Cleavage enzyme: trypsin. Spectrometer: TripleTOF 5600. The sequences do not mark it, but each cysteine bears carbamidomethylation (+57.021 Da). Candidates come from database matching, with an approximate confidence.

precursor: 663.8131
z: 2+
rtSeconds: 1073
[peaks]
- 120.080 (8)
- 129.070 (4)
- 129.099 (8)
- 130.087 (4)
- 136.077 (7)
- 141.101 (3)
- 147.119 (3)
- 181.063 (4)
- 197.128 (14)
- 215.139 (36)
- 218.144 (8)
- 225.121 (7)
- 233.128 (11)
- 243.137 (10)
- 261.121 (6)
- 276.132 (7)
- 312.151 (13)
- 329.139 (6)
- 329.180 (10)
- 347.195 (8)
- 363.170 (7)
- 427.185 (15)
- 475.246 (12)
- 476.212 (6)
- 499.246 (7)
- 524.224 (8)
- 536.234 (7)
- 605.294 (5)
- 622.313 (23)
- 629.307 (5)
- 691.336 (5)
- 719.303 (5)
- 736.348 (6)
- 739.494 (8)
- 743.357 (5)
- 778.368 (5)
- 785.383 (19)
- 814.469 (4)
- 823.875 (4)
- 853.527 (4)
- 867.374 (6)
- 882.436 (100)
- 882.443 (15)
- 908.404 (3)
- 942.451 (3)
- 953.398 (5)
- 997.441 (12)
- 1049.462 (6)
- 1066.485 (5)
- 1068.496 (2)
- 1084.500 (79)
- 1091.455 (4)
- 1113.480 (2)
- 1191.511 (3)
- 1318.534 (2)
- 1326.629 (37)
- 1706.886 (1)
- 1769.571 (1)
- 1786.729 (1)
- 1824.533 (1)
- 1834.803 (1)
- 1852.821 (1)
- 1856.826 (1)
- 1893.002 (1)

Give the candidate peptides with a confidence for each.
EISDPYFQEAK (99%)

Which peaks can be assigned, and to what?
120.08  imm F
130.09  y1-NH3
136.08  imm Y
215.14  a2
225.12  b2-H2O
233.13  int(PY-CO)
243.14  b2
261.12  int(PY)
276.13  int(FQ)
312.15  b3-H2O
329.18  y3-H2O
347.20  y3
427.19  b4-H2O
475.25  y4
476.21  int(FQEA)
605.29  y5-NH3
622.31  y5
785.38  y6
882.44  y7
1066.49  y9-H2O
1084.50  y9
1091.46  b9-H2O
1326.63  p

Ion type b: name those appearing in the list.
b2.

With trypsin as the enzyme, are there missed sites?
No, none.